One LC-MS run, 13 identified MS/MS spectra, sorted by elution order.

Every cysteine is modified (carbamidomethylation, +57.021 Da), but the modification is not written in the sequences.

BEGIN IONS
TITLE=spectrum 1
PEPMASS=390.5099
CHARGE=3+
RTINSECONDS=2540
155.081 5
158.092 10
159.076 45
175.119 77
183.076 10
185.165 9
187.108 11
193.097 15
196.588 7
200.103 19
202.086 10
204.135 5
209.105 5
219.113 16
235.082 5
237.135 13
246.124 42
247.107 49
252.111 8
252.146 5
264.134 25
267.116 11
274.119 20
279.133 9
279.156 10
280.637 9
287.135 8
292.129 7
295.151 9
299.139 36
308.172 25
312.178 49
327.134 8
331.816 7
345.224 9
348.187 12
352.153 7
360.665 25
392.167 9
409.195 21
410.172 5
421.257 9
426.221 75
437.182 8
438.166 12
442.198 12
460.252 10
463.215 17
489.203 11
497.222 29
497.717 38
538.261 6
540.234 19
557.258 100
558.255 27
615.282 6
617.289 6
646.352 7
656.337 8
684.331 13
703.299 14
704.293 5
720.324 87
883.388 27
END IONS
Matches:
* SAQYYMNHR | 99%
Protein match: Small ribosomal subunit protein uS2 (rpsB, Q5LRZ4)
Protein positions: 89-97
Organism: Ruegeria pomeroyi
Annotation:
175.12  y1
312.18  y2
426.22  y3
557.26  y4
279.13  y4(2+)
720.32  y5
360.67  y5(2+)
883.39  y6
442.20  y6(2+)
159.08  b2
287.14  b3
158.09  y1-NH3
295.15  y2-NH3
409.20  y3-NH3
540.23  y4-NH3
703.30  y5-NH3
352.15  y5-NH3(2+)
497.72  y7-NH3(2+)
489.20  b8-H2O(2+)
200.10  internal-AQ
252.11  internal-NH
264.13  internal-QY-CO
292.13  internal-QY
299.14  internal-YY-CO
327.13  internal-YY

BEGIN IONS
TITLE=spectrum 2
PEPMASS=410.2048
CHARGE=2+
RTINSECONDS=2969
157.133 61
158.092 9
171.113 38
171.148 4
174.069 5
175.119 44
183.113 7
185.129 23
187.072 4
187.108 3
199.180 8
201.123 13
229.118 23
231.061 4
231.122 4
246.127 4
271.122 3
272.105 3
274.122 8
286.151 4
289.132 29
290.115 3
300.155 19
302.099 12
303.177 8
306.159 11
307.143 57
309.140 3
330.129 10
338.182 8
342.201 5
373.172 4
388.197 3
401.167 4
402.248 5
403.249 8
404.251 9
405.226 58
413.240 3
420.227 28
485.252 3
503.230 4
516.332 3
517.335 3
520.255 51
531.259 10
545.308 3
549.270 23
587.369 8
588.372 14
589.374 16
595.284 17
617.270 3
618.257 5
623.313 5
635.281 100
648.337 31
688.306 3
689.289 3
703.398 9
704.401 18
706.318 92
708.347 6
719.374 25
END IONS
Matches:
* LADDVMR | 99%
Protein match: Isoleucine--tRNA ligase (ileS, Q5LNR7)
Protein positions: 287-293
Organism: Ruegeria pomeroyi
Annotation:
175.12  y1
306.16  y2
405.23  y3
520.26  y4
635.28  y5
706.32  y6
185.13  b2
300.16  b3
158.09  y1-NH3
289.13  y2-NH3
388.20  y3-NH3
503.23  y4-NH3
617.27  y5-H2O
618.26  y5-NH3
309.14  y5-H2O(2+)
688.31  y6-H2O
689.29  y6-NH3
157.13  a2
187.07  internal-AD
231.06  internal-DD
302.10  internal-ADD
330.13  internal-DDV
401.17  internal-ADDV

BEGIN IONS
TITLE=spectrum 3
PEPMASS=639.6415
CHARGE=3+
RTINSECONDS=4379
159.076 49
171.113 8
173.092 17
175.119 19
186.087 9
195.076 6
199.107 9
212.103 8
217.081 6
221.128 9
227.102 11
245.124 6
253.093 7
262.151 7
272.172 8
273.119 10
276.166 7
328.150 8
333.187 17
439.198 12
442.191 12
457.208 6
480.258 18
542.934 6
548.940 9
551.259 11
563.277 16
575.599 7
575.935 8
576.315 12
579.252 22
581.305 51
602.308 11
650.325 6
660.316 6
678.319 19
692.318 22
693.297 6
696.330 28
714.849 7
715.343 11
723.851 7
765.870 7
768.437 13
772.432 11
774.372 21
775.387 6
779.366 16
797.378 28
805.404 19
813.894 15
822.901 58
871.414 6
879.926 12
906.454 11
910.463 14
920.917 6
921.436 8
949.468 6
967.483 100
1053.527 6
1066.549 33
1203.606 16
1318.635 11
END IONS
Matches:
* SANPTQDHVGLTDTFASR | 99%
Protein match: Uncharacterized protein (SPO3324, Q5LN88)
Protein positions: 2-19
Organism: Ruegeria pomeroyi
Annotation:
175.12  y1
262.15  y2
333.19  y3
480.26  y4
581.31  y5
696.33  y6
797.38  y7
910.46  y8
967.48  y9
1066.55  y10
1203.61  y11
602.31  y11(2+)
1318.64  y12
723.85  y13(2+)
774.37  y14(2+)
822.90  y15(2+)
548.94  y15(3+)
879.93  y16(2+)
159.08  b2
273.12  b3
678.32  y6-H2O
779.37  y7-H2O
949.47  y9-H2O
714.85  y13-H2O(2+)
715.34  y13-NH3(2+)
813.89  y15-H2O(2+)
871.41  y16-NH3(2+)
245.12  a3
171.11  internal-GL
186.09  internal-AN
199.11  internal-PT
212.10  internal-NP
217.08  internal-TD
253.09  internal-DH
442.19  internal-PTQD
579.25  internal-PTQDH
Probable second peptide in the scan: EPFTLETGETR, charge 2, m/z 640.31; its peaks: b2 227.10, y2 276.17, y5 563.28, y6 692.32, y7 805.40, y8 906.45

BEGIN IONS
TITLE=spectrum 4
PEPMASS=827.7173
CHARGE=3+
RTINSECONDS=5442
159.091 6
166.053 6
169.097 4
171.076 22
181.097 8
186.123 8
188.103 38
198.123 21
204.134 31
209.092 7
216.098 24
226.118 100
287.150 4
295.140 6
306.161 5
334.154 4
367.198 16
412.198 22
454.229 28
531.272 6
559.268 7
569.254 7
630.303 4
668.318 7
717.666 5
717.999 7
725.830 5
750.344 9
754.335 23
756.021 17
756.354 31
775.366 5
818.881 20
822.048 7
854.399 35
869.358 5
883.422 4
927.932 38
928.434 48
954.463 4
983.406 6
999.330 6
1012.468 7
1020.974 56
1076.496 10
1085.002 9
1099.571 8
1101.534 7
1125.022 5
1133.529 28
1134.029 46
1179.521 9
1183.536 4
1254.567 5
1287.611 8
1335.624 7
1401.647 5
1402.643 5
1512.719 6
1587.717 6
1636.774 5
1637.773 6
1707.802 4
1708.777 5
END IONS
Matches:
* NTPQWFASVDRPVNDGQDSYGK | 99%
Protein match: Isoleucine--tRNA ligase (ileS, Q5LNR7)
Protein positions: 445-466
Organism: Ruegeria pomeroyi
Annotation:
204.13  y2
367.20  y3
454.23  y4
569.25  y5
754.34  y7
869.36  y8
983.41  y9
1179.52  y11
1335.62  y12
668.32  y12(2+)
725.83  y13(2+)
775.37  y14(2+)
818.88  y15(2+)
1707.80  y16
854.40  y16(2+)
927.93  y17(2+)
1020.97  y18(2+)
1085.00  y19(2+)
1133.53  y20(2+)
756.02  y20(3+)
216.10  b2
186.12  y2-H2O
1012.47  y18-NH3(2+)
1076.50  y19-NH3(2+)
1125.02  y20-NH3(2+)
295.14  b3-H2O
188.10  a2
822.05  precursor-NH3(3+)
198.12  internal-PQ-CO
226.12  internal-PQ
306.16  internal-WF-CO
334.15  internal-WF
412.20  internal-PQW
559.27  internal-PQWF
630.30  internal-PQWFA
159.09  W immonium
756.35  y20(3+) M+1
928.43  y17(2+) M+1
1134.03  y20(2+) M+1

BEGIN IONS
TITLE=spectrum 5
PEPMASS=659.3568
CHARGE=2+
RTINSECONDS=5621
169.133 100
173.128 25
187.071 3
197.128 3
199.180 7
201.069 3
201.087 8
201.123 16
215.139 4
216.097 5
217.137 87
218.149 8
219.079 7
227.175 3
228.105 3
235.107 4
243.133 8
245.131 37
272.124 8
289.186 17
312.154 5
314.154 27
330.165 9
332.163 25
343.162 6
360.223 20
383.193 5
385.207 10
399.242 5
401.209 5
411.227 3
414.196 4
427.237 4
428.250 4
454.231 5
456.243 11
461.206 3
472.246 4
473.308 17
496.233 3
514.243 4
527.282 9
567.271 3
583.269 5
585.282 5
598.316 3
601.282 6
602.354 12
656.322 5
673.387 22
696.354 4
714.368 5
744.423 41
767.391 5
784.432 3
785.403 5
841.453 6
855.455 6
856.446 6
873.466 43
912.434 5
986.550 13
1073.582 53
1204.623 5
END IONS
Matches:
* LMSLEAAELAAAK | 99%
Protein match: Transcription elongation factor (SPO3133, Q5LNS0)
Protein positions: 15-27
Organism: Ruegeria pomeroyi
Annotation:
218.15  y2
289.19  y3
360.22  y4
473.31  y5
602.35  y6
673.39  y7
744.42  y8
873.47  y9
986.55  y10
1073.58  y11
1204.62  y12
245.13  b2
332.16  b3
201.12  y2-NH3
855.46  y9-H2O
856.45  y9-NH3
314.15  b3-H2O
427.24  b4-H2O
217.14  a2
201.07  internal-MS-H2O
201.09  internal-EA
215.14  internal-LE-CO
219.08  internal-MS
243.13  internal-LE
272.12  internal-EAA
312.15  internal-SLE-H2O
330.17  internal-SLE
385.21  internal-LEAA
461.21  internal-MSLE

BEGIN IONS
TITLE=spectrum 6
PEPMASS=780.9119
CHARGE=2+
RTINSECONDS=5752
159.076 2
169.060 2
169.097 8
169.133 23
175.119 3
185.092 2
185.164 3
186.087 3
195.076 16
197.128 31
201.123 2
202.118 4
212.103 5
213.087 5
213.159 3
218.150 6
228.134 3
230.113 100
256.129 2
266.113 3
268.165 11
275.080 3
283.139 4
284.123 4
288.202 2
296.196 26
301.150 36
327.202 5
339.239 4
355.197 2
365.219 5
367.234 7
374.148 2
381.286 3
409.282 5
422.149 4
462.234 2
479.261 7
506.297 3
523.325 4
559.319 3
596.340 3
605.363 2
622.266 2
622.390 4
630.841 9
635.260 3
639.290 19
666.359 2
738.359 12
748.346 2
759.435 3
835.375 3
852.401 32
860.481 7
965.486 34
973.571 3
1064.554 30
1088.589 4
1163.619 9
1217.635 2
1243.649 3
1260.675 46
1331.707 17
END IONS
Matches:
* TQAPVVINVCNFAK | 99%
Protein match: Peptidyl-dipeptidase, putative (SPO0414, Q5LWC8)
Protein positions: 432-445
Organism: Ruegeria pomeroyi
Annotation:
218.15  y2
365.22  y3
479.26  y4
639.29  y5
738.36  y6
852.40  y7
965.49  y8
1064.55  y9
1163.62  y10
1260.68  y11
630.84  y11(2+)
1331.71  y12
666.36  y12(2+)
230.11  b2
301.15  b3
596.34  b6
201.12  y2-NH3
462.23  y4-NH3
622.27  y5-NH3
835.38  y7-NH3
1243.65  y11-NH3
212.10  b2-H2O
213.09  b2-NH3
283.14  b3-H2O
284.12  b3-NH3
202.12  a2
169.10  internal-AP
169.13  internal-PV-CO
185.16  internal-VI-CO
197.13  internal-PV
213.16  internal-VI
228.13  internal-IN
268.17  internal-APV
275.08  internal-CN
296.20  internal-PVV
327.20  internal-VIN
367.23  internal-APVV
374.15  internal-NVC
409.28  internal-PVVI
422.15  internal-CNF
523.33  internal-PVVIN
622.39  internal-PVVINV

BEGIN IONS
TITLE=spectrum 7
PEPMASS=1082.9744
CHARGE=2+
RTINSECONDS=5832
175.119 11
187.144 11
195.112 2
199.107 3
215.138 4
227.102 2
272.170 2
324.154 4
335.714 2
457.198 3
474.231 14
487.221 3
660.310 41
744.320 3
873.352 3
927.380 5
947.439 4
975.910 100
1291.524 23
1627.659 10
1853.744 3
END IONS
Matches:
* TIPPEYQEEMTADWPSDR | 90%
Protein match: Esterase EstC, putative (SPOA0433, Q5LKE8)
Protein positions: 191-208
Organism: Ruegeria pomeroyi
Annotation:
175.12  y1
474.23  y4
660.31  y5
1627.66  y13
1853.74  y15
927.38  y15(2+)
975.91  y16(2+)
215.14  b2
457.20  y4-NH3
187.14  a2
195.11  internal-PP
199.11  internal-PE-CO
227.10  internal-PE
324.15  internal-PPE
487.22  internal-PPEY
744.32  internal-PPEYQE

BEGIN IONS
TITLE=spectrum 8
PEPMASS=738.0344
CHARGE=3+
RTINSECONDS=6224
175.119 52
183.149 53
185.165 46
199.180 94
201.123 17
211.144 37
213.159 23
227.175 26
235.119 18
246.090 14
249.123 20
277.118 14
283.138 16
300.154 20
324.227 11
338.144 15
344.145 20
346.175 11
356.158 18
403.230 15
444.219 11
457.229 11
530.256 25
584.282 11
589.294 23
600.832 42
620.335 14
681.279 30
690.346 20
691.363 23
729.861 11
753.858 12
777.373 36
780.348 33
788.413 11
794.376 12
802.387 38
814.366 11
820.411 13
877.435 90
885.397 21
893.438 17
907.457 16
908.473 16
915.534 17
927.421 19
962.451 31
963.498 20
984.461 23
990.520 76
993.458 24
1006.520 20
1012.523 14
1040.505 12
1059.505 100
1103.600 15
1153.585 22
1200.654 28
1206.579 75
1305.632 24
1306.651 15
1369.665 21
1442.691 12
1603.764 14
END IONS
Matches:
* ILDDIAEHVFPGQSTGEIDR | 99%
Protein match: Methionine aminopeptidase (map, Q5LM02)
Protein positions: 34-53
Organism: Ruegeria pomeroyi
Annotation:
175.12  y1
403.23  y3
589.29  y5
690.35  y6
777.37  y7
962.45  y9
1059.51  y10
530.26  y10(2+)
1206.58  y11
1305.63  y12
1442.69  y13
993.46  y18(2+)
227.18  b2
457.23  b4
907.46  b8
1006.52  b9
1153.59  b10
444.22  y8-H2O(2+)
984.46  y18-H2O(2+)
199.18  a2
283.14  internal-PGQ
300.15  internal-DIA
338.14  internal-AEH
344.15  internal-LDD

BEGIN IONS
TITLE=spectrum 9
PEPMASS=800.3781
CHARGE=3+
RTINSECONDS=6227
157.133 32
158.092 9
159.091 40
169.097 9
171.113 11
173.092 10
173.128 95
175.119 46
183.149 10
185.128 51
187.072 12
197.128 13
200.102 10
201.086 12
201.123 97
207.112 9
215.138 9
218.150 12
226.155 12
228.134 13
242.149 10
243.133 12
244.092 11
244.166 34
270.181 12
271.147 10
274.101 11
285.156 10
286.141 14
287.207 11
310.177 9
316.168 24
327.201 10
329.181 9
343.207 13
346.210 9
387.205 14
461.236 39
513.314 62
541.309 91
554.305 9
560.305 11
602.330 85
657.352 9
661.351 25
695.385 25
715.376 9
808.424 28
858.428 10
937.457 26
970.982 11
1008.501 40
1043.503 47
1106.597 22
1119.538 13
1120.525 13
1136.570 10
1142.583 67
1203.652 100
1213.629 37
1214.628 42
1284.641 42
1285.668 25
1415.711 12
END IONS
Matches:
* TVVADEELENYQAEFTVDQAK | 99%
Protein match: Transcription termination/antitermination protein NusA (nusA, Q5LWL2)
Protein positions: 69-89
Organism: Ruegeria pomeroyi
Annotation:
218.15  y2
346.21  y3
461.24  y4
560.31  y5
661.35  y6
808.42  y7
937.46  y8
1008.50  y9
1136.57  y10
201.12  b2
329.18  y3-NH3
1119.54  y10-NH3
173.13  a2
270.18  internal-VVA
286.14  internal-VAD

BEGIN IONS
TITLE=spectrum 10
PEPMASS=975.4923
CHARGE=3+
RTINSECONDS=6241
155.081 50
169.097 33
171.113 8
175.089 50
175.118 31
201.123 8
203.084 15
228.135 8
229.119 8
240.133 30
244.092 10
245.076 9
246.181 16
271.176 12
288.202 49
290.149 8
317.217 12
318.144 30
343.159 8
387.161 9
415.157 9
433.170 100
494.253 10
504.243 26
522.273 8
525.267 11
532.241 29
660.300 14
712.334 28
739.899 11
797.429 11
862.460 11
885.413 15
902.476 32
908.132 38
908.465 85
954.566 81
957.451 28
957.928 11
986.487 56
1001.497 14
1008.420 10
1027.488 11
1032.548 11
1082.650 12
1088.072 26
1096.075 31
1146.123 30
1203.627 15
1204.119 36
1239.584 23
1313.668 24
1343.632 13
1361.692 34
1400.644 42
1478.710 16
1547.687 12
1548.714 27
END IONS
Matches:
* AMPGYDVQILDEGGHQMKPGELGAIAVK | 90%
Protein match: Propionate--CoA ligase (prpE, Q5LPB4)
Protein positions: 417-444
Organism: Ruegeria pomeroyi
Annotation:
246.18  y2
317.22  y3
954.57  y10
1082.65  y11
1096.08  y21(2+)
1361.69  y26(2+)
908.13  y26(3+)
203.08  b2
957.45  b9-H2O
175.09  a2
244.09  internal-EGG
318.14  internal-PGY
343.16  internal-DVQ
433.17  internal-PGYD
525.27  internal-PGELGA
532.24  internal-PGYDV
660.30  internal-PGYDVQ
908.47  y26(3+) M+1

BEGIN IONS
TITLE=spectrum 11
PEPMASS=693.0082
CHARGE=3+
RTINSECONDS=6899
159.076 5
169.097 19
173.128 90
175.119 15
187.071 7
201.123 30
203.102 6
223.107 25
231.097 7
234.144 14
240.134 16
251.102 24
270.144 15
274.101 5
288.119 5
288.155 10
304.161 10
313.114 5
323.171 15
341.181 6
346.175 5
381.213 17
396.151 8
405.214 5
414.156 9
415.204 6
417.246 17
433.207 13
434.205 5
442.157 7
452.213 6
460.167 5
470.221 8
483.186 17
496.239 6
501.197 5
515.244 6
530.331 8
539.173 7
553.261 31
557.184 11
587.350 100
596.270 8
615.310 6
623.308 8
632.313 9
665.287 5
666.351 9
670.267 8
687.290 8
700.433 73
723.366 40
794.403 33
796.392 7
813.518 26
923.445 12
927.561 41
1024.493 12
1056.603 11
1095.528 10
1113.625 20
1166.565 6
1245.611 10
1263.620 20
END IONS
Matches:
* SISYYSIPAATEAGLGDFSK | 99%
Protein match: Aconitate hydratase (acnA, Q5LR20)
Protein positions: 22-41
Organism: Ruegeria pomeroyi
Annotation:
234.14  y2
381.21  y3
496.24  y4
553.26  y5
723.37  y7
794.40  y8
923.45  y9
1024.49  y10
1095.53  y11
1166.57  y12
1263.62  y13
632.31  y13(2+)
201.12  b2
288.16  b3
1245.61  y13-H2O
623.31  y13-H2O(2+)
270.14  b3-H2O
433.21  b4-H2O
596.27  b5-H2O
796.39  b7-H2O
173.13  a2
169.10  internal-PA
203.10  internal-TE-CO
223.11  internal-SY-CO
231.10  internal-TE
240.13  internal-PAA
251.10  internal-SY
341.18  internal-PAAT
470.22  internal-PAATE
501.20  internal-SYYS

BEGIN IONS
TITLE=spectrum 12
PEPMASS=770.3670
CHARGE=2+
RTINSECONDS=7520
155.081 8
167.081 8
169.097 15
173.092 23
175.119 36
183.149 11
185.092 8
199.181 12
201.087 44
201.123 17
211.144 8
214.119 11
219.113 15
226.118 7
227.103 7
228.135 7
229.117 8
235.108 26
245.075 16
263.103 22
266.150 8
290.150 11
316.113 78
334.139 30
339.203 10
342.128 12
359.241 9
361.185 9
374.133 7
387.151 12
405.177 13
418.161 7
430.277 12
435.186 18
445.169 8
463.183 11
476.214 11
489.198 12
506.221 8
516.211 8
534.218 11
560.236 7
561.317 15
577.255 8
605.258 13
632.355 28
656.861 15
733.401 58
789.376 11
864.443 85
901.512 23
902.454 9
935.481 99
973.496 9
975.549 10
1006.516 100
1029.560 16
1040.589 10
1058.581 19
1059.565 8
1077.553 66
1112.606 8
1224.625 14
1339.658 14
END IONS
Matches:
* AEDFAAAMTAMAALR | 99%
Protein match: Glycine--tRNA ligase beta subunit (glyS, Q5LTQ5)
Protein positions: 676-690
Organism: Ruegeria pomeroyi
Annotation:
175.12  y1
359.24  y3
430.28  y4
561.32  y5
632.36  y6
733.40  y7
864.44  y8
935.48  y9
1006.52  y10
1077.55  y11
1224.63  y12
1339.66  y13
201.09  b2
316.11  b3
463.18  b4
534.22  b5
605.26  b6
445.17  b4-H2O
516.21  b5-H2O
173.09  a2
435.19  a4
506.22  a5
214.12  internal-AAA
219.11  internal-FA
235.11  internal-DF-CO
245.08  internal-ED
263.10  internal-DF
290.15  internal-FAA
334.14  internal-DFA
405.18  internal-DFAA
Probable second peptide in the scan: VEPLQALADELGER, charge 2, m/z 770.40; its peaks: b2 229.12, y3 361.19, y7 789.38, y8 902.45, y9 973.50

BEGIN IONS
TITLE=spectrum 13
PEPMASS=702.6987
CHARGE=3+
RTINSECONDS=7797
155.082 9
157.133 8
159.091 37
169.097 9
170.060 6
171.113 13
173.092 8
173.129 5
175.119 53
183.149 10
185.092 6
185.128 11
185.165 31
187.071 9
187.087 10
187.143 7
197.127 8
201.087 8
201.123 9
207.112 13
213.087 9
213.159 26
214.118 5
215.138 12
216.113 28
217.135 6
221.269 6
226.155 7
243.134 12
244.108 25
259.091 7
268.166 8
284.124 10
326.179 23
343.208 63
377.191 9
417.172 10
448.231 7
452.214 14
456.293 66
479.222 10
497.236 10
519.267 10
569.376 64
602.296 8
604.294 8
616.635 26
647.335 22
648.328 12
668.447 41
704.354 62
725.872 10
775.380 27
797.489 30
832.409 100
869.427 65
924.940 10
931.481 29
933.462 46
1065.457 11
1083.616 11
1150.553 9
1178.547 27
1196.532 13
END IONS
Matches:
* QDGPVPDAPFDGLEVLIPAR | 90%
Protein match: NIF system FeS cluster assembly NifU N-terminal domain-containing protein (SPO1683, Q5LST3)
Protein positions: 102-121
Organism: Ruegeria pomeroyi
Annotation:
175.12  y1
343.21  y3
456.29  y4
569.38  y5
668.45  y6
797.49  y7
497.24  b5
1196.53  b12
326.18  y3-NH3
479.22  b5-H2O
284.12  internal-PDA

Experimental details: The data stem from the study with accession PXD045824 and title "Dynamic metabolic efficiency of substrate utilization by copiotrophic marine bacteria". Species in the dataset: Alteromonas macleodii and Ruegeria pomeroyi DSS-3. Two copiotrophic marine bacteria, Ruegeria pomeroyi DSS-3 and Alteromonas macleodii MIT1002, were grown in batch culture on glucose, acetate, or both at equal carbon equivalents. Growth, uptake, respiration and gene and protein expression were followed through the growth cycle to understand determinants of bacterial growth and carbon use efficiency. Proteomes of biological triplicates were measured by label-free LC-MS/MS. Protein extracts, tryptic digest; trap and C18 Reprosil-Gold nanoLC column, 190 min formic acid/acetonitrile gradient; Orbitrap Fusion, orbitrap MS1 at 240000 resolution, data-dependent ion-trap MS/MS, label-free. Conditions of this sample: strain: DSS-3; material: cells; medium: acetate. The protein sample was treated with trypsin for digestion. The instrument used was Orbitrap Fusion.